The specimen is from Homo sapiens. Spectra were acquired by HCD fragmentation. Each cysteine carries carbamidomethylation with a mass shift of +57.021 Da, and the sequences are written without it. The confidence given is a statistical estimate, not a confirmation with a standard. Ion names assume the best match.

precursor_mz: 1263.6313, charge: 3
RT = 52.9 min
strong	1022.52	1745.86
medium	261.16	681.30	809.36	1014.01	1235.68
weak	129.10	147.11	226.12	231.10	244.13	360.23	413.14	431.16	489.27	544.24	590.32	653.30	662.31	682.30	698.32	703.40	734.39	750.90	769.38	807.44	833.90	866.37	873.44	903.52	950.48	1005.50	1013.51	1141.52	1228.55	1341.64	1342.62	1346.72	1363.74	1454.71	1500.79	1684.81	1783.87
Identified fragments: y1 at 147.11, y2 at 261.16, y3 at 360.23, y4 at 489.27, y5 at 590.32, y6 at 703.40, y8 at 903.52, y11 at 1235.68, y12 at 1363.74, y13 at 1500.79, y13^2 at 750.90, y14^2 at 807.44, y18^2 at 950.48, y20^2 at 1022.52, y1-18 at 129.10, y2-17 at 244.13, y20-18^2 at 1013.51, y20-17^2 at 1014.01, internal TE at 231.10
First choice: [+42.0106]-KGNTAAQMAQILSFNKSGGGGDIHQGFQSLLTEVNK, probability 85%
Mods: acetylation on the N-terminus; Monoisotopic mass: 3787.8952 Da; Mass error: -6.1 ppm; Share of listed intensity explained: 65%; Cleavages seen: 13 of 35; Species: Homo sapiens; Neutral mass: 3787.872 Da